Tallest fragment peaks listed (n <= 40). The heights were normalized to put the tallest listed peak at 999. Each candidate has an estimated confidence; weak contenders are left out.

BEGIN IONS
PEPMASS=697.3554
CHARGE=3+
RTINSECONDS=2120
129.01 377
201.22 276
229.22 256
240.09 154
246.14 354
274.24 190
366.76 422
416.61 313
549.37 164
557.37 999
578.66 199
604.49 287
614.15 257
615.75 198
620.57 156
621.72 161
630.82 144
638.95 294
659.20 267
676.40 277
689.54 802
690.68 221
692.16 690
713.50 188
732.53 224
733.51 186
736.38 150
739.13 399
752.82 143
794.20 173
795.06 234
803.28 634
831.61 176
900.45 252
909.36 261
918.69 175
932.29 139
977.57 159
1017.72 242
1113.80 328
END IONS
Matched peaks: 604.49 (y5); 732.53 (y6 +K); 366.76 (y6²⁺); 831.61 (y7 +V); 416.61 (y7²⁺); 1113.80 (y10 +PNA); 557.37 (y10²⁺); 638.95 (y11²⁺ +Y); 689.54 (y12²⁺ +T); 739.13 (y13²⁺ +V); 803.28 (y14²⁺ +Q); 578.66 (y15³⁺ +K); 659.20 (y17³⁺ +IE); 229.22 (b2 +DI); 713.50 (b6); 977.57 (b8 +TY); 620.57 (b16³⁺); 794.20 (y14-H2O²⁺); 201.22 (a2); 621.72 (y16³⁺ or b11-H2O²⁺)
Ranking:
  DIEKQVTYPNAVKDEQGR | near certain, 99%
Intensity explained: 58% | Bond coverage: 12 of 17 | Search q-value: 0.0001 | Source protein: Inosine-5'-monophosphate dehydrogenase (guaB, A0A1S1P243) | Location: 208-225 | Observed mass: 2089.044 Da | Stretches of unproven order: P9-A11, D14-Q16, G17-R18

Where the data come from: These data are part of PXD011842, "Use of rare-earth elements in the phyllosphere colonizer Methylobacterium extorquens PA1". Taxonomy: Methylorubrum extorquens PA1. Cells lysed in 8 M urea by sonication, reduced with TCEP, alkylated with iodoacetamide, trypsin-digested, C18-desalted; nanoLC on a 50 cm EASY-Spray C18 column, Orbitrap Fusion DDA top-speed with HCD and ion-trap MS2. Experimental condition: strain: PA1; material: bacterial cells. Proteins were proteolysed with trypsin. The spectra come from Orbitrap Fusion, and fragmentation was by HCD. Low-resolution MS/MS; allow 0.5 m/z on fragment masses.